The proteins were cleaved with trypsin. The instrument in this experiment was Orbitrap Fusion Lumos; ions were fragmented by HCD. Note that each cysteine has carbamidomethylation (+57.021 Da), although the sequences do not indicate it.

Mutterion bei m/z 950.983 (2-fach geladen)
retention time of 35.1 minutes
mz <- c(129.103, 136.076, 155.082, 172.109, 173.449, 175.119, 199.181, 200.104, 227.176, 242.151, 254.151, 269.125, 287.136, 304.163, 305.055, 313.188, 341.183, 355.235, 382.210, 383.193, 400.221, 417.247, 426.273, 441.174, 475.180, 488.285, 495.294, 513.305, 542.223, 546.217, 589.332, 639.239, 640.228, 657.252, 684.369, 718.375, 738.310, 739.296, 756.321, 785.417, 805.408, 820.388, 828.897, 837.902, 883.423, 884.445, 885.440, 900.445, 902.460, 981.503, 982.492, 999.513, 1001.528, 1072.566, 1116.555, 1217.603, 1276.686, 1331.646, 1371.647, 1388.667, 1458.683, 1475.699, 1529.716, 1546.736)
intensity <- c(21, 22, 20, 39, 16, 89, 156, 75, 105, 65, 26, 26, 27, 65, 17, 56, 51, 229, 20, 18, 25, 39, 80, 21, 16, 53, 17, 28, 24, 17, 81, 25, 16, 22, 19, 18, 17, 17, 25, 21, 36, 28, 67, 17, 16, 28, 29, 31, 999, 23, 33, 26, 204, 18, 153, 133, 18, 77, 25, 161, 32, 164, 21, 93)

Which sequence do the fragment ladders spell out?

The neutral mass is 1899.951 Da for the 2+ precursor at m/z 950.983.

Beginning at water plus a proton (19.018), read the y ions from the C-terminus:
y1 175.119: +156.101 = R
y2 304.163: +129.044 = E
y3 417.247: +113.084 = L/I
y4 488.285: +71.038 = A
y5 589.332: +101.047 = T
y6 718.375: +129.043 = E
y7 805.408: +87.033 = S
y8 902.460: +97.052 = P
y9 1001.528: +99.068 = V
y10 1116.555: +115.027 = D
y11 1217.603: +101.048 = T
y12 1331.646: +114.043 = N
y13 1388.667: +57.021 = G
y14 1475.699: +87.032 = S
y15 1546.736: +71.037 = A
Subtracting the last y ion from MH+: 354.22 = a gap that this step does not resolve

b ladder from the N-terminus, baseline proton = 1.007:
b2 227.176: +226.169 = tentatively L/I + L/I
b3 355.235: +128.059 = Q
b4 426.273: +71.038 = A
b5 513.305: +87.032 = S
b7 684.369: +171.064 = a gap that may be G + N (this step gives no order)
b8 785.417: +101.048 = T
b9 900.445: +115.028 = D
b10 999.513: +99.068 = V

The steps fix <226.169>QASGNTDVPSETALER, where a mass stands for residues that they leave open. Mass does not tell L from I, so L stands for either.

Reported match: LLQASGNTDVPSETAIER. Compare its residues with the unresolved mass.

- LL: calculated 226.168, observed 226.169
Calculated mass 1899.954 Da; observed 1899.951 Da.

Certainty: 99%
Peak assignments: 172.11 int. QA-CO, 175.12 y1, 199.18 a2, 200.10 int. QA, 227.18 b2, 242.15 int. LQ, 287.14 y2-NH3, 304.16 y2, 313.19 int. LQA, 355.24 b3, 400.22 y3-NH3, 417.25 y3, 426.27 b4, 488.29 y4, 495.29 b5-H2O, 513.31 b5, 589.33 y5, 684.37 b7, 718.38 y6, 785.42 b8, 805.41 y7, 828.90 y16-H2O^2+, 837.90 y16^2+, 883.42 b9-NH3, 884.45 y8-H2O, 885.44 y8-NH3, 900.45 b9, 902.46 y8, 981.50 b10-H2O, 982.49 b10-NH3, 999.51 b10, 1001.53 y9, 1116.56 y10, 1217.60 y11, 1331.65 y12, 1371.65 y13-NH3, 1388.67 y13, 1458.68 y14-NH3, 1475.70 y14, 1529.72 y15-NH3, 1546.74 y15